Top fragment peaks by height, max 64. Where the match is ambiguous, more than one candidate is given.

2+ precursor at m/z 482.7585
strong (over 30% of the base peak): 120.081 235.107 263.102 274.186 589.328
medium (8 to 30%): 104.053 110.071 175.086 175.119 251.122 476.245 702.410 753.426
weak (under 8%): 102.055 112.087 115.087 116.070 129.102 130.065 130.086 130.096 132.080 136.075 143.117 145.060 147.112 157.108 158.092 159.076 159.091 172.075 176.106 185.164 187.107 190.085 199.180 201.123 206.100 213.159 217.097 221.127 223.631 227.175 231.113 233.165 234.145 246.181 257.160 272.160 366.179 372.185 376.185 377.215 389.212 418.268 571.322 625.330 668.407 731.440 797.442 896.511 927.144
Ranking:
  DFILSDVR (99%)
Theoretical neutral mass: 963.5025 Da | Explained intensity: 72% | Backbone bonds with an ion: 6 of 7 | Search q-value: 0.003 | Precursor neutral mass: 963.502 Da | Stretches of unproven order: D1-F2
Interpreted peaks:
| m/z | ion |
|---|---|
| 112.087 | immonium R-17 |
| 120.081 | immonium F |
| 157.108 | y1-18 |
| 158.092 | y1-17 |
| 175.119 | y1 |
| 199.180 | int IL-28 |
| 201.123 | int LS |
| 227.175 | int IL |
| 235.107 | a2 |
| 257.160 | y2-17 |
| 263.102 | b2 |
| 274.186 | y2 |
| 372.185 | y3-17 |
| 376.185 | b3 |
| 389.212 | y3 |
| 476.245 | y4 |
| 571.322 | y5-18 |
| 589.328 | y5 |
| 702.410 | y6 |

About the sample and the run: Digestion: trypsin. Acquisition instrument: Q Exactive. Processing: isotope clusters collapsed and converted to charge 1; other peaks left as measured.